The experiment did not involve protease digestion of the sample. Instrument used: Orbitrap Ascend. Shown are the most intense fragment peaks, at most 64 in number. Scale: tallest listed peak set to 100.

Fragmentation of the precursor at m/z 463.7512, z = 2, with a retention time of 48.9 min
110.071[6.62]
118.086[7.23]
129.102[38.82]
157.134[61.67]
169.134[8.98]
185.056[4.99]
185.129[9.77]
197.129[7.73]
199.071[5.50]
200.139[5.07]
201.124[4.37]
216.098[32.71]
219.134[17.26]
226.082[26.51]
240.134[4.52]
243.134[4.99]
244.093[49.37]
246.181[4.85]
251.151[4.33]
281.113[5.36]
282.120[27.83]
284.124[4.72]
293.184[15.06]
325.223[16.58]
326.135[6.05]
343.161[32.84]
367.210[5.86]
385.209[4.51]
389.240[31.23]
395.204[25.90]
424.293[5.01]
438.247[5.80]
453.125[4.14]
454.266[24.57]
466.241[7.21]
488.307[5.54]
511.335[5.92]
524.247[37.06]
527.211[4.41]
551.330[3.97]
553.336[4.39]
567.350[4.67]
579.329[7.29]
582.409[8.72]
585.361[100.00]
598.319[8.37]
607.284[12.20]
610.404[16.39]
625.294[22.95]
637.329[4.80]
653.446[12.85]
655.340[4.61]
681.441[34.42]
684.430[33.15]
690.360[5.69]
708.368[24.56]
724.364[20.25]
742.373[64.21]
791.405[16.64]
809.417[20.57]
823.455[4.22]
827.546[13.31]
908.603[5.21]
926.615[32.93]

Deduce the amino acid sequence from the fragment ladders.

The precursor appears at m/z 463.7512 with charge 2+; its neutral mass is 925.488 Da.

y ladder as read from the C-terminus, with water plus a proton (19.018) as the base:
y1 118.086: +99.068 = V
y2 219.134: +101.048 = T
y ion 598.319: +379.185 = a stretch that the mass alone does not identify
y ion 655.340: +57.021 = G
y ion 742.373: +87.033 = S
End of the y ladder to MH+: 184.12 = perhaps A + L/I (order unknown)

The b series is read from the N-terminus and starts from a proton (1.007):
b2 185.129: +184.122 = perhaps A + L/I (order unknown)
b ion 466.241: +281.112 = a stretch that the mass alone does not identify
b ion 579.329: +113.088 = L/I
b ion 708.368: +129.039 = E
b ion 809.417: +101.049 = T
Spacing between the final b ion and MH+ minus water: 99.07 = V

Joining the ladders at b 466.241 and y 598.319: 137.06 = H

These singly charged ions give only part of the sequence: (184.122 Da)SGHLETV. I and L are not distinguished.

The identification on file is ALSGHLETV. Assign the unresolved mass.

AL weighs 184.121, for the gap of 184.122.
Peptide mass: 925.487 Da (calculated).

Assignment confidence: 99%
Assigned peaks:
H immonium	110.071
y1	118.086
a2	157.134
b2	185.129
y2-H2O	201.124
y2	219.134
int. SGH	282.120
int. LSGH	395.204
a5	438.247
b5	466.241
a6	551.330
b6	579.329
y5	598.319
y6-H2O	637.329
y6	655.340
b7-H2O	690.360
b7	708.368
y7-H2O	724.364
y7	742.373
b8-H2O	791.405
b8	809.417
Probable co-eluting peptide: NEVPVKEL (2+), giving b2 244.093, b3 343.161, y3 389.240, y4 488.307, y5 585.361, y6 684.430